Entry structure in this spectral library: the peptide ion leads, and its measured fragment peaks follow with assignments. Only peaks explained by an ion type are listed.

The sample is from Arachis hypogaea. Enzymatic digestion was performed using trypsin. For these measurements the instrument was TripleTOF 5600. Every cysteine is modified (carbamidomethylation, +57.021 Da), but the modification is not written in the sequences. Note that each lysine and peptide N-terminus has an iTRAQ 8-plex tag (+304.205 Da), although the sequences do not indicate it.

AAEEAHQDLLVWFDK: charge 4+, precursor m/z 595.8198
	110.072  170 immonium H
	159.093  599 immonium W
	305.212  111 tag ion
	376.250  141 b1+
	451.312  378 y1+
	566.345  324 y2+
	705.381  162 b4+
	713.400  311 y3+
	776.408  157 b5+
	913.464  254 b6+
	1041.511  102 b7+
	1156.544  1000 b8+
	1269.625  614 b9+
	1382.707  376 b10+
	1481.815  108 b11+
Certainty: firm

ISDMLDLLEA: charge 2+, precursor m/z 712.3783
	201.088  285 y2-H2O+
	219.099  58 y2+
	243.134  106 int LE
	620.346  203 b3+
	751.403  250 b4+
	864.491  102 b5+
	979.508  1000 b6+
	1092.570  553 b7+
	1205.657  106 b8+
Certainty: firm